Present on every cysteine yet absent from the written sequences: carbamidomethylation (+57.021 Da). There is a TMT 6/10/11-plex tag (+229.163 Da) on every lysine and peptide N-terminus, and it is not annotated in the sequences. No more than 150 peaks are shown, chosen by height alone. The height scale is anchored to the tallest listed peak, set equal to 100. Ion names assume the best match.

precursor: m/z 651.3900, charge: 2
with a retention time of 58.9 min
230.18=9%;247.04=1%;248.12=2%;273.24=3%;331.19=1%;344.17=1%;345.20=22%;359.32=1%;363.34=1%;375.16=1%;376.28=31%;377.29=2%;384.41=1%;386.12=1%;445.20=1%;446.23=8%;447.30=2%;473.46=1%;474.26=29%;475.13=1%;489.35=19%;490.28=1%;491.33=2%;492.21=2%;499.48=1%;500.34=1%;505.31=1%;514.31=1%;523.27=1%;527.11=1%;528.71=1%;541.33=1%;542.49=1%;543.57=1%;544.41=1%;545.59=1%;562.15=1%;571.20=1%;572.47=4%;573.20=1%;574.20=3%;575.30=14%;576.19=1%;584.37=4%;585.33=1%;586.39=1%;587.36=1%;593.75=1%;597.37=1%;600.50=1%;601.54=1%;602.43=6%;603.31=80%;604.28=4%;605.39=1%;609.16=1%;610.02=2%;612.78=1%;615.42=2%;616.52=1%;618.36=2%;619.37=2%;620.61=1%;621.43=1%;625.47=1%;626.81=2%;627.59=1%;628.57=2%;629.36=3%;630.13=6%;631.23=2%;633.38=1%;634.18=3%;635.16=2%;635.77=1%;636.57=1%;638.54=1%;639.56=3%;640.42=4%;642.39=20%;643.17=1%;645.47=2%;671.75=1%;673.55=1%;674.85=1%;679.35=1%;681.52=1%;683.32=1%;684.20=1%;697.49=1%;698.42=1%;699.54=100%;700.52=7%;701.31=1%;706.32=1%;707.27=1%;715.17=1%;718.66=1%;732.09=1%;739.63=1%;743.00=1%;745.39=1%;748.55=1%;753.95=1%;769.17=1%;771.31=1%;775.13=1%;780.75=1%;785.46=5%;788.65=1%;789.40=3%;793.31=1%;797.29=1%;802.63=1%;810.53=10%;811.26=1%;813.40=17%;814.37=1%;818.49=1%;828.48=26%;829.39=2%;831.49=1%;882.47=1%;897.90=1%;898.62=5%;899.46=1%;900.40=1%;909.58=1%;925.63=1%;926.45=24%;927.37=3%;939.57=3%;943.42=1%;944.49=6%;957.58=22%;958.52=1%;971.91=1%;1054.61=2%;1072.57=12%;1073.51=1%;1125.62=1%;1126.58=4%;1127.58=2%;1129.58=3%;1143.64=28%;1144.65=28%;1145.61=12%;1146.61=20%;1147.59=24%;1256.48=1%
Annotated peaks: y1+ = 376.28, y2+ = 489.35, y3+ = 602.43, y4+ = 699.54, y5+ = 828.48, y6+ = 957.58, b1+ = 345.20, b2+ = 474.26, b3+ = 603.31, b5+ = 813.40, b6+ = 926.45, y3-H2O+ = 584.37, y5-H2O+ = 810.53, y6-H2O+ = 939.57, a2+ = 446.23, a3+ = 575.30, a5+ = 785.46, p-H2O++ = 642.39, y1+ M+1 = 377.29, b2+ M+1 = 475.13, y2+ M+1 = 490.28, y3-H2O+ M+1 = 585.33, b3+ M+1 = 604.28, y4+ M+1 = 700.52, b5+ M+1 = 814.37, y5+ M+1 = 829.39, b6+ M+1 = 927.37, y6+ M+1 = 958.52
Rank 1: DEEPLLK (confidence 99%)
Chemical formula: C53[13C]8H102N10[15N]2O18
Mass error: +0.8 ppm
Bond coverage: 6 of 6
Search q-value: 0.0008
Protein: GRB2-related adapter protein (GRAP, Q13588)
Precursor neutral mass: 1300.765 Da
Order not shown by the fragments: none

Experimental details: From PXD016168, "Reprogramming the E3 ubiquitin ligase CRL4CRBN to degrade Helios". In terms of species, the sample is from Homo sapiens. Recorded for this sample: run type: fraction series; strain: Jurkat; material: cells; health: T-cell acute lymphoblastic leukemia cell line; time: 4 hours; tmt channels: vehicle (DMSO) x3, ALV1 1 µM, ALV2 1 µM; fraction: 6. Proteolysis: trypsin. Setup: Orbitrap Fusion Lumos, CID. Fragment m/z values are accurate only to about 0.5.